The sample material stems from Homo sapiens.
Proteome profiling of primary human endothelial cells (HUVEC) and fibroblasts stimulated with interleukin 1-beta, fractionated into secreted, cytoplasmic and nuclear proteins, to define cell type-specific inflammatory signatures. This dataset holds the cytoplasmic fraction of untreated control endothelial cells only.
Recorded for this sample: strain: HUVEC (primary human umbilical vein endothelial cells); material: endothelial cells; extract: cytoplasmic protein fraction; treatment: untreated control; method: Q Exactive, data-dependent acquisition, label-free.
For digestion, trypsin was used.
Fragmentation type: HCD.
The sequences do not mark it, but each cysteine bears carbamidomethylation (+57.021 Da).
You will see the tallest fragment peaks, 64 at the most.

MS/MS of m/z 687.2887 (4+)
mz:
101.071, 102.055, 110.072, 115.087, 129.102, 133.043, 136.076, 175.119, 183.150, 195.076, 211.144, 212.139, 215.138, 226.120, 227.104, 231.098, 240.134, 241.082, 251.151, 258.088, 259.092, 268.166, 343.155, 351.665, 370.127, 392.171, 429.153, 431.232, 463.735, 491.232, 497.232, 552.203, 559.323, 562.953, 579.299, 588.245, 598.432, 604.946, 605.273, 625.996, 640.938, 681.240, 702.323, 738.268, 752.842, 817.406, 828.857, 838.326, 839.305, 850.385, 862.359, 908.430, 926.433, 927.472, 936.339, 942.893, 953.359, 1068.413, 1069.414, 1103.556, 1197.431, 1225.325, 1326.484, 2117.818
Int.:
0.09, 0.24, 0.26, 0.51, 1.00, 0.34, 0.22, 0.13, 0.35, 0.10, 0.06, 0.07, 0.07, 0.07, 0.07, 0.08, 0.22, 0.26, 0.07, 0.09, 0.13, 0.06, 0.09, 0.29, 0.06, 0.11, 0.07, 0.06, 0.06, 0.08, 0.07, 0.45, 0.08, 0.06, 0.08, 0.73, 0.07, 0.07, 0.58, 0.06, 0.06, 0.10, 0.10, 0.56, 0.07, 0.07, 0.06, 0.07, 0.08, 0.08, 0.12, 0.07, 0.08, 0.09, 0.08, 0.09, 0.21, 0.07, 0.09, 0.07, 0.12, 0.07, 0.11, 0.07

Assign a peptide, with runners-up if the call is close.
#1 KTTCNPCPLGYKEEN(deam)NTGECCGR: very strong

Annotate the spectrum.
  588.245 b5-NH3+
  605.273 b5+
  738.268 y6+
  552.203 y4+
  183.150 int PL-CO
  133.043 immonium C(cam)
  351.665 b6++
  241.082 int EE-H2O
  102.055 immonium E
  136.076 immonium Y
  953.359 y8+
  175.119 y1+
  259.092 int EE
  862.359 b7+
  1197.431 y10+
  392.171 y3+
  1326.484 y11+
  702.323 b6+
  681.240 y5+
  942.893 y16++
  343.155 b6-NH3++
  491.232 b4+
  839.305 y7+
  559.323 int PLGYK
  231.098 int EE-CO
  936.339 y8-NH3+
  212.139 b2-H2O+
  268.166 int PLG
  211.144 int PL
  431.232 int PLGY